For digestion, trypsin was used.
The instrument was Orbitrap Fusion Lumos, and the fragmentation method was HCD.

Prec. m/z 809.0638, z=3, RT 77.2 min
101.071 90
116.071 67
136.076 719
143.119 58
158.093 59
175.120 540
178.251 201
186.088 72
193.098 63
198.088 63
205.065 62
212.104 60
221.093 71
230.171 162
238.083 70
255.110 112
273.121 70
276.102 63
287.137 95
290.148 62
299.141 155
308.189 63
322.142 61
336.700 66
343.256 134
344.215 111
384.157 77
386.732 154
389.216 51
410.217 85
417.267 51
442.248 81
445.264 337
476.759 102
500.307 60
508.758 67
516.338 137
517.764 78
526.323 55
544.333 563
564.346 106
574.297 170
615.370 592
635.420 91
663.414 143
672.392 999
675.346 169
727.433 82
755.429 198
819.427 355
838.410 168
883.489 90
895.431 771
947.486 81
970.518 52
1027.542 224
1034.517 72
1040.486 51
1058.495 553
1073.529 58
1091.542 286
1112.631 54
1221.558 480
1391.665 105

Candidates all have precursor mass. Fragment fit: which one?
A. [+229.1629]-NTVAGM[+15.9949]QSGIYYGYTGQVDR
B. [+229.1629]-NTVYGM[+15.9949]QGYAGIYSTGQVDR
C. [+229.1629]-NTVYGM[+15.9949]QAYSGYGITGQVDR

[+229.1629]-NTVAGM[+15.9949]QSGIYYGYTGQVDR, option A.

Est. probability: 0.99
Matched peaks: 101.07 (Imm-Q) | 136.08 (Imm-Y) | 158.09 (y1-NH3) | 175.12 (y1) | 186.09 (internal GQ) | 193.10 (internal YG-CO) | 205.07 (internal GM[+15.9949]) | 221.09 (internal YG) | 230.17 (tag ion) | 273.12 (y2-NH3) | 276.10 (internal M[+15.9949]Q) | 287.14 (internal TGQ) | 290.15 (y2) | 322.14 (internal GYT) | 344.22 (b1) | 384.16 (internal YYG) | 389.22 (y3) | 417.27 (a2) | 445.26 (b2) | 516.34 (a3) | 526.32 (b3-H2O) | 544.33 (b3) | 574.30 (y5) | 615.37 (b4) | 672.39 (b5) | 675.35 (y6) | 755.43 (b6-CH4SO) | 819.43 (b6) | 838.41 (y7) | 883.49 (b7-CH4SO) | 895.43 (y8) | 947.49 (b7) | 970.52 (b8-CH4SO) | 1027.54 (b9-CH4SO) | 1034.52 (b8) | 1040.49 (y9-H2O) | 1058.50 (y9) | 1073.53 (b9-H2O) | 1091.54 (b9) | 1221.56 (y10) | 1391.67 (y12)